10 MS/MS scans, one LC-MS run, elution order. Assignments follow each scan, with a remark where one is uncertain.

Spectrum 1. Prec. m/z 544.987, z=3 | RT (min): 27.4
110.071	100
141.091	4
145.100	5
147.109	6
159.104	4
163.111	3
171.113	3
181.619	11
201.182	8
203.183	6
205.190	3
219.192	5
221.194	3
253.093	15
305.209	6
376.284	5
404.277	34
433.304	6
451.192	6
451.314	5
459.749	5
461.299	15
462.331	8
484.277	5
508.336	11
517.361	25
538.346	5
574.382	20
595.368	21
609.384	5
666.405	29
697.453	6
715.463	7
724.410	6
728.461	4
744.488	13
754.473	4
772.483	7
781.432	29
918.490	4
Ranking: no peptide assigned
Neutral mass: 1631.939 Da

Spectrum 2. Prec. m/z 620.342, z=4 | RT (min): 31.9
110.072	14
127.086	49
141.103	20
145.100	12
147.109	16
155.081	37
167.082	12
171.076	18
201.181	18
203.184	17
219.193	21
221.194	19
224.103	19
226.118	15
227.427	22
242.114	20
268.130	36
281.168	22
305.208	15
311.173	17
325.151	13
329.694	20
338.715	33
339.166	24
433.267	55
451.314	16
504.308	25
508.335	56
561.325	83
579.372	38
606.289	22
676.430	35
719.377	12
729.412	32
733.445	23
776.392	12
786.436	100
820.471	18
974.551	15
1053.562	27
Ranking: no confident match
Neutral mass: 2477.339 Da

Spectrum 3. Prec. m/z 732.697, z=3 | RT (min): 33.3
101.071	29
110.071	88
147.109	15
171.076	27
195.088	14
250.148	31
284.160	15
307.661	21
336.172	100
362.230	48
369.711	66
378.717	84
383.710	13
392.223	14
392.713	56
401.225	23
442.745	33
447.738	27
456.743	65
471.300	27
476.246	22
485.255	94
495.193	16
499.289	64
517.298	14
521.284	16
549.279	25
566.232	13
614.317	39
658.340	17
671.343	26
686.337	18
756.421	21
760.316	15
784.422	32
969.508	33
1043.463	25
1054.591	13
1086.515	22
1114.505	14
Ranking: no confident match
Neutral mass: 2195.069 Da

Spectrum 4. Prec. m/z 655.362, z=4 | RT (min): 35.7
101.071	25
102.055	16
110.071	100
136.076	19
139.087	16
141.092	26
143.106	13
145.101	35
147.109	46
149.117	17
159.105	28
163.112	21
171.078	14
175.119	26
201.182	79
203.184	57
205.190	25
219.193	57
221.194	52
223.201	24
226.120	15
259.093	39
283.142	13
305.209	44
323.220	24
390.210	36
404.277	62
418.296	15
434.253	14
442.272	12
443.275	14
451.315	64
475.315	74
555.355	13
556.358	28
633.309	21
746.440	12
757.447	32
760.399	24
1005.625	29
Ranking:
1) (itraq8)-VAPQGLQTPLK(itraq8)EDAGDGTGR (probable)
Theoretical neutral mass: 2617.4285 Da
Backbone bonds with an ion: 6 of 19
Neutral mass: 2617.419 Da
Residues the ladder does not order: P3-G5, L6-T8, P9-D16, G17-G19
Fragment ions: imm(Q) = 101.071; imm(E) = 102.055; y1+ = 175.119; tag ion = 305.209; y4+ = 390.210; b1+ = 404.277; b2+ = 475.315; b5+ = 757.447; y12++ = 760.399

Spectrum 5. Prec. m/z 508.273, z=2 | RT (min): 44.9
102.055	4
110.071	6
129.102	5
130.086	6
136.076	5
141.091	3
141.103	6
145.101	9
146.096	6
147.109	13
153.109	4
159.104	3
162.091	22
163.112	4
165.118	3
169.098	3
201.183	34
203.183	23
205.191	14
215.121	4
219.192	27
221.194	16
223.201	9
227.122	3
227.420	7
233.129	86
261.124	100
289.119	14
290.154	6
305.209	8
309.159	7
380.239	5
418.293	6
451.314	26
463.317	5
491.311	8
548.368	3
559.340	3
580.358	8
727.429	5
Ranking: unassigned
Neutral mass: 1014.531 Da

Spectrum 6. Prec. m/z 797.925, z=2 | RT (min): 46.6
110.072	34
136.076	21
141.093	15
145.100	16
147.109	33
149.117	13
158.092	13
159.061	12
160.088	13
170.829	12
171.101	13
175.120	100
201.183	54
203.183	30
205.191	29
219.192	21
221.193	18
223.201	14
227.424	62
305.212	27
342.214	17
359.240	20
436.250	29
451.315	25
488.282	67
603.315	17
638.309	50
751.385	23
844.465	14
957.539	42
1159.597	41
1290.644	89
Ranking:
1) (itraq8)-MSDLIQDEALR (probable)
Theoretical neutral mass: 1593.8339 Da
Backbone bonds with an ion: 7 of 10
Neutral mass: 1593.835 Da
Residues the ladder does not order: S2-D3, I5-Q6, A9-L10
Fragment ions: y1-NH3+ = 158.092; y1+ = 175.120; tag ion = 305.212; y3-NH3+ = 342.214; y3+ = 359.240; b1+ = 436.250; y4+ = 488.282; y5+ = 603.315; b3+ = 638.309; b4+ = 751.385; y7+ = 844.465; y8+ = 957.539; y10+ = 1159.597; b9-NH3+ = 1290.644

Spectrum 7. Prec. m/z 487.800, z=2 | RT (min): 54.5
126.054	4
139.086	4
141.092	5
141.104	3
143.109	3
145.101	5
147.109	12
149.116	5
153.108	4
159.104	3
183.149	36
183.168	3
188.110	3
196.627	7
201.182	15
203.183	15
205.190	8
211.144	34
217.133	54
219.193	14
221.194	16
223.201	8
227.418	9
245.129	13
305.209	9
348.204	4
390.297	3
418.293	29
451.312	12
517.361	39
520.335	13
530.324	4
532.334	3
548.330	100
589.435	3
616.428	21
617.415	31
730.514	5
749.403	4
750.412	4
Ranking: unidentified
Neutral mass: 973.585 Da

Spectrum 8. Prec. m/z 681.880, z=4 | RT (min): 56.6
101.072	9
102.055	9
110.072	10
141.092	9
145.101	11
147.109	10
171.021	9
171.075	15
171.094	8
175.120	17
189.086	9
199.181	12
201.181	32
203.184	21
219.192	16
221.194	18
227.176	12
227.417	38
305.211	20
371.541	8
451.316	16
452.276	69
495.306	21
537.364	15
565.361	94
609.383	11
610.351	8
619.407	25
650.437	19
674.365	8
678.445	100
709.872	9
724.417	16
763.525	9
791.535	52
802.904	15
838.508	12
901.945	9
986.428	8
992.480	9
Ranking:
1) (itraq8)-FLILITDGEAQDDVRDPAK(itraq8) (confident)
Theoretical neutral mass: 2723.4955 Da
Backbone bonds with an ion: 10 of 18
Neutral mass: 2723.491 Da
Residues the ladder does not order: I5-D7, G8-E9, Q11-D13, V14-D16, P17-A18
Fragment ions: imm(Q) = 101.072; imm(E) = 102.055; int LI-CO = 199.181; int LI = 227.176; tag ion = 305.211; y1+ = 451.316; b1+ = 452.276; y6++ = 495.306; a2+ = 537.364; b2+ = 565.361; y3+ = 619.407; y9++ = 674.365; b3+ = 678.445; y10++ = 709.872; b4+ = 791.535; y12++ = 802.904; y14-H2O++ = 901.945

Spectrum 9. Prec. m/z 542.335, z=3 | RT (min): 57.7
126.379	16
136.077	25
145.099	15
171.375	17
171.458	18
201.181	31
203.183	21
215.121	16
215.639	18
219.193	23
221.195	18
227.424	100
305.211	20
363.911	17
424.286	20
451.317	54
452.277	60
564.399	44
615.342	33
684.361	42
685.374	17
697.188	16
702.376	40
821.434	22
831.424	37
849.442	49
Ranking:
1) (itraq8)-FYSFLVLK(itraq8) (probable)
Theoretical neutral mass: 1623.9850 Da
Backbone bonds with an ion: 6 of 7
Neutral mass: 1623.983 Da
Residues the ladder does not order: L5-V6
Fragment ions: imm(Y) = 136.077; tag ion = 305.211; a1+ = 424.286; y1+ = 451.317; b1+ = 452.277; y2+ = 564.399; b2+ = 615.342; b3-H2O+ = 684.361; b3+ = 702.376; b4-H2O+ = 831.424; b4+ = 849.442

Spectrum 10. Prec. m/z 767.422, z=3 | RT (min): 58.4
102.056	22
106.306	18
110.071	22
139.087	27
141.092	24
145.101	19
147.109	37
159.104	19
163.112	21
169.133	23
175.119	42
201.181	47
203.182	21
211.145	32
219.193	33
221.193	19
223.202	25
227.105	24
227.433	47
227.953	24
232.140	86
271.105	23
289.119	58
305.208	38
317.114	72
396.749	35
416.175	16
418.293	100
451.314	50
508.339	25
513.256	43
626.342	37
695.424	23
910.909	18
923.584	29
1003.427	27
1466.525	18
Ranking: no confident match
Neutral mass: 2299.244 Da

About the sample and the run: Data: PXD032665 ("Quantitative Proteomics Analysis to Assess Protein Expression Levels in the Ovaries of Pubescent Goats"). The sample material stems from Capra hircus. Sample details: strain: Anhui white goat; material: ovary; itraq mix: prepubertal and pubertal ovaries. Proteins were digested with trypsin. Measured on Q Exactive HF.